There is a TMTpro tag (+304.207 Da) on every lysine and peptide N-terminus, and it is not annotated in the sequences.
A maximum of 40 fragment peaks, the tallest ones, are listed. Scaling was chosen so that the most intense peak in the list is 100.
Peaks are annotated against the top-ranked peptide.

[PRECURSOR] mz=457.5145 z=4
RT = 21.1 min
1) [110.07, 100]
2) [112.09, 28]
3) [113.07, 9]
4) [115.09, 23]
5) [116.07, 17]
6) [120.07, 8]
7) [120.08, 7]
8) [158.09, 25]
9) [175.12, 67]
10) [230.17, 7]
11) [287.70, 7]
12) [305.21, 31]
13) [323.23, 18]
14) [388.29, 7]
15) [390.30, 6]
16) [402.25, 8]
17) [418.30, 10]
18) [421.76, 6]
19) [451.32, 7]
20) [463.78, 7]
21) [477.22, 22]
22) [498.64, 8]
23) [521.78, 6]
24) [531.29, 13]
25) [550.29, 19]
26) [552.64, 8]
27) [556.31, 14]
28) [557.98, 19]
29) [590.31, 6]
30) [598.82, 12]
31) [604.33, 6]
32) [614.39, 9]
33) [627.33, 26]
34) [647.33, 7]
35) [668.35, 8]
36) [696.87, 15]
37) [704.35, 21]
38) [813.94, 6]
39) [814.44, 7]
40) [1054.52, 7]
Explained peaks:
| m/z | ion |
|---|---|
| 175.12 | y1 |
| 477.22 | y5 |
| 590.31 | y6 |
| 647.33 | y7 |
| 704.35 | y8 |
| 521.78 | y11++ |
| 550.29 | y12++ |
| 598.82 | y13++ |
| 627.33 | y14++ |
| 418.30 | b1 |
| 287.70 | b2++ |
| 421.76 | b6++ |
| 158.09 | y1-NH3 |
| 696.87 | y15-NH3++ |
| 614.39 | b3-NH3 |
| 390.30 | a1 |
| 112.09 | imm. R-NH3 |
| 305.21 | whole tag |
Top candidate: LRGPGGPR[+28.0313]GGLGGGMR (85%)
Formula: C71[13C]7H136N26[15N]2O20S; Precursor mass error: -5.1 ppm; Explained intensity: 51%; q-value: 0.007; Neutral mass: 1826.029 Da; Residues whose order the peaks leave open: P7-R8, G12-M15

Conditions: Sample: Homo sapiens. The sample: strain: LNCaP; material: nuclear lysate. Digested with trypsin. The fragmentation method was HCD, and the measurements were made on Orbitrap Exploris 480.